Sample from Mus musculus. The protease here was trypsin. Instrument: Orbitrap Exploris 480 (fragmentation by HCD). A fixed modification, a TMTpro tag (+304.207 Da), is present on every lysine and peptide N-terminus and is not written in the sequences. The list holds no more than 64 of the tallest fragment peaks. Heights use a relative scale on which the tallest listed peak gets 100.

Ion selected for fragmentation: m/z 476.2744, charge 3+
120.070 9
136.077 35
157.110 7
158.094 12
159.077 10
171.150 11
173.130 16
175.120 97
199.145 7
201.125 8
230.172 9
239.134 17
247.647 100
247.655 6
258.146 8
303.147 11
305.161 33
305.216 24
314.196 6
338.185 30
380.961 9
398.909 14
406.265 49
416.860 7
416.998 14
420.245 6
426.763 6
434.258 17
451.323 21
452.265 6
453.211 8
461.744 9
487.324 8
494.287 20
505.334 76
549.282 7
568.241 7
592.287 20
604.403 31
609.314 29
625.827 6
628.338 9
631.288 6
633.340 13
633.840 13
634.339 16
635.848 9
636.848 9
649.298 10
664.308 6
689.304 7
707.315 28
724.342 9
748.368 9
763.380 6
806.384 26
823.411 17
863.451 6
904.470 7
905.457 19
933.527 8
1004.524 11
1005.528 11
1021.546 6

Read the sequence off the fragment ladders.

Precursor m/z 476.2744, charge 3+, neutral mass 1425.801 Da.

Series: y; read from: C-terminus; start: water plus a proton (19.018):
y1 175.120: +156.102 = R
y3 494.287: +319.167 = maybe R + Y; order not shown
y4 609.314: +115.027 = D
y5 724.342: +115.028 = D
y6 823.411: +99.069 = V
y8 1021.546: +198.135 = a gap consistent with V + V
What remains between the final y ion and the whole peptide (MH+)? 405.26 = T with the terminal +304.21

b ladder from the N-terminus, baseline proton = 1.007:
b1 406.265: +405.258 = T with the terminal +304.21
b2 505.334: +99.069 = V
b3 604.403: +99.069 = V
b? 933.527: +329.124 = unidentified residues
From the last b ion to the whole peptide (MH+, less water): 475.27 = unidentified residues

From these steps alone: TVVVDD<gap 319.167>R.

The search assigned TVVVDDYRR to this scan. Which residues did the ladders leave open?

YR accounts for the 319.167 gap (calc. 319.164).
The peptide's calculated mass is 1425.790 Da.

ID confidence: confident, 99%
Annotation: imm(Y) at 136.077, y1-H2O at 157.110, y1-NH3 at 158.094, internal VV-CO at 171.150, y1 at 175.120, internal VV at 199.145, y3-NH3++ at 239.134, y3++ at 247.647, y4++ at 305.161, whole tag at 305.216, y2-NH3 at 314.196, b1 at 406.265, y7++ at 461.744, b2-H2O at 487.324, y3 at 494.287, b2 at 505.334, y4-NH3 at 592.287, b3 at 604.403, y4 at 609.314, y5-NH3 at 707.315, y5 at 724.342, y6-NH3 at 806.384, y6 at 823.411, y7-H2O at 904.470, y7-NH3 at 905.457, b6 at 933.527, y8-NH3 at 1004.524, y8-NH3 isotope at 1005.528, y8 at 1021.546